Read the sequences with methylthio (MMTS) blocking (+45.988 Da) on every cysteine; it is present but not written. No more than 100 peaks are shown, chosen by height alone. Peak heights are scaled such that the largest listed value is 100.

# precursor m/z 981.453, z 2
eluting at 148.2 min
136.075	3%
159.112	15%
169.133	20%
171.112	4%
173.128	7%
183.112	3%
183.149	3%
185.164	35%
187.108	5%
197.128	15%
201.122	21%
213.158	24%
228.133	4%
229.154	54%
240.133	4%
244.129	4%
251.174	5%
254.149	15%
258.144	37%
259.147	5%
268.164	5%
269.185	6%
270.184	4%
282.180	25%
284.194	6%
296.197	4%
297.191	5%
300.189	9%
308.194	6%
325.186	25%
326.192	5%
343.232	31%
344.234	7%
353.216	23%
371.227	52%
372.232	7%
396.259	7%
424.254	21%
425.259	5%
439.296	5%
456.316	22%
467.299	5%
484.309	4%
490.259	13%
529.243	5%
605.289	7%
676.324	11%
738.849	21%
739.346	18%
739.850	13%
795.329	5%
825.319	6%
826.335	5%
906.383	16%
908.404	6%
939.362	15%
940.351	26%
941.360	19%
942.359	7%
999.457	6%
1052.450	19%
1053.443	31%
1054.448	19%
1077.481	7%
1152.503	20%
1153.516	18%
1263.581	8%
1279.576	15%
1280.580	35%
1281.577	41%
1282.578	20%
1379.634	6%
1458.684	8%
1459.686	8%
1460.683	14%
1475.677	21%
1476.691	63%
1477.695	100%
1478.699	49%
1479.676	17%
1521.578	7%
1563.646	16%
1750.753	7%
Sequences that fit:
1. IVSVGDDQEIHIYDCPI, good
Molecular formula: C85H132N20O29S2
Theoretical neutral mass: 1960.8911 Da
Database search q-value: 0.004
Protein: Superkiller complex protein 8 (SKIC8, Q9GZS3)
Position in protein: 289-305
Observed mass: 1960.891 Da
Marked peaks: 136.08 [imm Y], 185.16 [a(2)], 213.16 [b(2)], 229.15 [y(2)], 282.18 [b(3)-H2O], 300.19 [b(3)], 906.38 [y(7)], 1563.65 [y(13)]

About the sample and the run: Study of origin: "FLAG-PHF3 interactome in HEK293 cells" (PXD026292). The sample material stems from Homo sapiens. Sample conditions: strain: HEK293T; material: cells (anti-FLAG immunoprecipitate); time: 48 h after transfection; extract: glycine eluate, trypsin digest. The protease here was trypsin. Data were collected with HCD fragmentation on Q Exactive.